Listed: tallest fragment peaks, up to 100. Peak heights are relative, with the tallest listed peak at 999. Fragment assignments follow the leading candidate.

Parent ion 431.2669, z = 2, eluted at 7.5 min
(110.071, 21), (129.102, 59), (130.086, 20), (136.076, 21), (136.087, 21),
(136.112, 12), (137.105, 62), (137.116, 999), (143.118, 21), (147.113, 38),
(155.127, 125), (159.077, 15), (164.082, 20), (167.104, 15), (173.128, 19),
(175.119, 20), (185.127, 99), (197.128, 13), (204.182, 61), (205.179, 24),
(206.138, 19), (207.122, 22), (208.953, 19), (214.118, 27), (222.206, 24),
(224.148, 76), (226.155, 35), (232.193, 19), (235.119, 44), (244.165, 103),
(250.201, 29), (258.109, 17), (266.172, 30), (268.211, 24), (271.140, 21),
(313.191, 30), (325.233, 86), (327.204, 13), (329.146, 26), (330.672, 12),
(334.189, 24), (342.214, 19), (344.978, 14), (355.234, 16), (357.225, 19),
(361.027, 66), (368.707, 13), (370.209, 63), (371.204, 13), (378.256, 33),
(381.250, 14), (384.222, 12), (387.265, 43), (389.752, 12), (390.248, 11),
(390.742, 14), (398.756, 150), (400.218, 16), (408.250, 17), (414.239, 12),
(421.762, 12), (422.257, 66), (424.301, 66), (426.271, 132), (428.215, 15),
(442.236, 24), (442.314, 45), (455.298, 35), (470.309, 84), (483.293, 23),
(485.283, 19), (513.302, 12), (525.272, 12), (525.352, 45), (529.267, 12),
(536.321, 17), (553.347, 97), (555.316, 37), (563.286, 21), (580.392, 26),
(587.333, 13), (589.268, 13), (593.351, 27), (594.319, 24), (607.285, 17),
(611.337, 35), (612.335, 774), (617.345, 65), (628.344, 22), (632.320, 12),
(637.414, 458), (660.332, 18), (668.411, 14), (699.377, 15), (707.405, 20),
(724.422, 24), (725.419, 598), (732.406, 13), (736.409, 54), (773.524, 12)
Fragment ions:
y1 +R[Label:13C(6)15N(4)]	185.127
y3 +AV	355.234
y4 +A	426.271
y5 +E	555.316
y6 +G	612.335
y7 +L	725.419
b2 +K[Label:13C(6)15N(2)]L	250.201
y6-H2O	594.319
y7-H2O	707.405
b2-H2O	232.193
a2	222.206
internal GEA	258.109
internal GEAA	329.146
Suggested sequence: K[Label:13C(6)15N(2)]LGEAAVR[Label:13C(6)15N(4)]
Match confidence: firm, 99%
Theoretical neutral mass: 860.5199 Da
Error: -0.7 ppm
Intensity explained: 30%
Cleavages seen: 6 of 7
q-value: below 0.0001
Taxon: Homo sapiens
Observed mass: 860.519 Da
Stretches of unproven order: A6-V7

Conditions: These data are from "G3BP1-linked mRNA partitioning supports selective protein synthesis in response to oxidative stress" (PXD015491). organism=Homo sapiens. The study asks how the stress granule nucleator G3BP1 partitions mRNAs and proteins under arsenite-induced oxidative stress in prostate cancer PC-3 cells. For proteomics, APEX proximity labelling compared heavy SILAC cells expressing APEX-G3BP1 with light SILAC cells expressing empty APEX vector, with or without arsenite. Biotinylated proteins were pulled down with streptavidin and the light and heavy samples were mixed per run. Sample details: strain: PC-3; material: cells; extract: streptavidin pull-down of APEX-biotinylated proteins; silac mix: light empty-vector APEX control and heavy APEX-G3BP1. The digestion used trypsin. Fragmentation was carried out by HCD, with Orbitrap Fusion Lumos as the instrument.